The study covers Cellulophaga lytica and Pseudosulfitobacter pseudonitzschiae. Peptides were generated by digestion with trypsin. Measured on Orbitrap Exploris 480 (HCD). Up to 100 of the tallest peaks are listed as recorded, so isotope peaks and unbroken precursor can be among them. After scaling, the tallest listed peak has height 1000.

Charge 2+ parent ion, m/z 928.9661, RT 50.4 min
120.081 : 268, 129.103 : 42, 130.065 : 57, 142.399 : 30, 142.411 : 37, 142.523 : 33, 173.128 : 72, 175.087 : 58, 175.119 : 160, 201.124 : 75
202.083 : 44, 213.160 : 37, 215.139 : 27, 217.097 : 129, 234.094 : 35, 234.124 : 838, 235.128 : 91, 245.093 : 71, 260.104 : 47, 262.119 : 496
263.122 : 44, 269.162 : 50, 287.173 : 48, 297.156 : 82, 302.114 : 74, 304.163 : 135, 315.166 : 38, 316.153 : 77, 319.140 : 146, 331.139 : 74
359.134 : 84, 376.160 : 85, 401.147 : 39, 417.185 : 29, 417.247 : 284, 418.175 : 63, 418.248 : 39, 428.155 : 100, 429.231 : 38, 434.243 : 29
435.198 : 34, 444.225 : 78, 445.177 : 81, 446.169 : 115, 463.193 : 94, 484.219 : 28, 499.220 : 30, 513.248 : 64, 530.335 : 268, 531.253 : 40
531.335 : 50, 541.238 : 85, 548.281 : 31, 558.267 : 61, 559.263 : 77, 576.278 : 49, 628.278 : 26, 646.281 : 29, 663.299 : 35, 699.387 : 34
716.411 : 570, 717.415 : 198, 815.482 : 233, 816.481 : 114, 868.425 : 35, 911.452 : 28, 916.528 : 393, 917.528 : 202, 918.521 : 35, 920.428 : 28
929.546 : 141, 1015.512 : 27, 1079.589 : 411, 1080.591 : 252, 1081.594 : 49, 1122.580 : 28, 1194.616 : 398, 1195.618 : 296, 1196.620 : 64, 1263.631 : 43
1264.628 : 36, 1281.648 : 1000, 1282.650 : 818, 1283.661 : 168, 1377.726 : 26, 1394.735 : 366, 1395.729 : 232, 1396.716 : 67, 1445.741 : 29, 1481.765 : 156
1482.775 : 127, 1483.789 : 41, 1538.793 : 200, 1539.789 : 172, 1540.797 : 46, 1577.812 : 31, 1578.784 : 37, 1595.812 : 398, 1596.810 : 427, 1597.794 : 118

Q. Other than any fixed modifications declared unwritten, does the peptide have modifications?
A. Modifications to report: none.

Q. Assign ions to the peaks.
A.
175.119 → y(1)
304.163 → y(2)
417.247 → y(3)
530.335 → y(4)
716.411 → y(5)
815.482 → y(6)
916.528 → y(7)
1079.589 → y(8)
1194.616 → y(9)
1281.648 → y(10)
1394.735 → y(11)
1481.765 → y(12)
1538.793 → y(13)
1595.812 → y(14)
262.119 → b(2)
319.140 → b(3)
376.160 → b(4)
463.193 → b(5)
576.278 → b(6)
699.387 → y(5)-NH3
1263.631 → y(10)-H2O
1577.812 → y(14)-H2O
1578.784 → y(14)-NH3
245.093 → b(2)-NH3
302.114 → b(3)-NH3
359.134 → b(4)-NH3
445.177 → b(5)-H2O
446.169 → b(5)-NH3
558.267 → b(6)-H2O
646.281 → b(7)-NH3
234.124 → a(2)
435.198 → a(5)
548.281 → a(6)
173.128 → int(SL-CO)
201.124 → int(SL)
202.083 → int(GGS)
315.166 → int(GGSL)
316.153 → int(LSD)
120.081 → F immonium
235.128 → a(2) 13C
263.122 → b(2) 13C
418.248 → y(3) 13C
531.335 → y(4) 13C
717.415 → y(5) 13C
816.481 → y(6) 13C
917.528 → y(7) 13C
1080.591 → y(8) 13C
1081.594 → y(8) 13C2
1195.618 → y(9) 13C
1196.620 → y(9) 13C2
1264.628 → y(10)-H2O 13C
1282.650 → y(10) 13C
1283.661 → y(10) 13C2
1395.729 → y(11) 13C
1482.775 → y(12) 13C
1483.789 → y(12) 13C2
1539.789 → y(13) 13C
1540.797 → y(13) 13C2
1596.810 → y(14) 13C

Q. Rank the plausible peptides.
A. NFGGSLSDYTVWLLER (0.99)

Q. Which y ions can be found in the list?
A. y1, y2, y3, y4, y5, y6, y7, y8, y9, y10, y11, y12, y13 and y14.

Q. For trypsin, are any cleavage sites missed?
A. The peptide contains none.

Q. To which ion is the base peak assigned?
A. The annotation at m/z 1281.648 is y(10), which stands for the last 10 residues (SDYTVWLLER), charge 1+.